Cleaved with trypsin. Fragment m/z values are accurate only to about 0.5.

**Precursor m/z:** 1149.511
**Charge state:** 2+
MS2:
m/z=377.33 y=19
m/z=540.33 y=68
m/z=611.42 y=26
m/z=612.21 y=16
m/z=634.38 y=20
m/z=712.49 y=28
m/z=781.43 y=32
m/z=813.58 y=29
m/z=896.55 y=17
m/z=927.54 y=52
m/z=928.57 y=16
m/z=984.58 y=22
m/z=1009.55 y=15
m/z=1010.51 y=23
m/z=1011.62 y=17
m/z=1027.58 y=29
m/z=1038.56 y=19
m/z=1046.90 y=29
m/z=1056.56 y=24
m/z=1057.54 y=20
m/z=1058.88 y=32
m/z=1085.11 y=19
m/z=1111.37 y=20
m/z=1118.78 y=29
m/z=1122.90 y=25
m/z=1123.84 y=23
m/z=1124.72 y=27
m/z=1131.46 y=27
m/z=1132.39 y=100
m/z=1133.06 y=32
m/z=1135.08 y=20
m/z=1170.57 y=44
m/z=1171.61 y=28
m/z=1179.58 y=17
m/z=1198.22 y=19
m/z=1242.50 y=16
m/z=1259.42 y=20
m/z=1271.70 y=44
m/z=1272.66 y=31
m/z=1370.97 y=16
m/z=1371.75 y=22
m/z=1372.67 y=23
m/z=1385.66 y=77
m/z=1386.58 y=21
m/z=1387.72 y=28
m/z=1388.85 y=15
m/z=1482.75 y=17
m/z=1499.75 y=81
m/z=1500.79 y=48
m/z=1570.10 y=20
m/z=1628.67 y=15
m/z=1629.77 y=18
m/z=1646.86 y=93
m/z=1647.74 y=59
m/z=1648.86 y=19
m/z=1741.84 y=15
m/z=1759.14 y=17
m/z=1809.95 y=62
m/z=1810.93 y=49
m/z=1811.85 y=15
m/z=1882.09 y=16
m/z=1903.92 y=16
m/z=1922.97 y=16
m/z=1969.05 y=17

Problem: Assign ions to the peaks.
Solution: 377.33 y3 | 540.33 y4 | 611.42 y5 | 712.49 y6 | 813.58 y7 | 927.54 y8 | 1056.56 y9 | 1170.57 y10 | 1271.70 y11 | 1385.66 y12 | 1499.75 y13 | 1646.86 y14 | 1809.95 y15 | 984.58 y17²⁺ | 1027.58 b10 | 1371.75 b13 | 1038.56 y9-H2O | 1482.75 y13-NH3 | 1629.77 y14-NH3 | 634.38 b7-H2O | 781.43 b8-H2O | 1009.55 b10-H2O | 1010.51 b10-NH3 | 1741.84 b17-NH3 | 1903.92 b18-H2O | 896.55 b9-NH3 or y15-H2O²⁺ | 928.57 y8 iso1 | 1011.62 b10-NH3 iso1 | 1057.54 y9 iso1 | 1171.61 y10 iso1 | 1272.66 y11 iso1 | 1372.67 b13 iso1 | 1386.58 y12 iso1 | 1500.79 y13 iso1 | 1647.74 y14 iso1 | 1810.93 y15 iso1

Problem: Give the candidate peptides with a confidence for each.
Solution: TSAASAYFNNTNENTTAYTEK
Probability: 0.99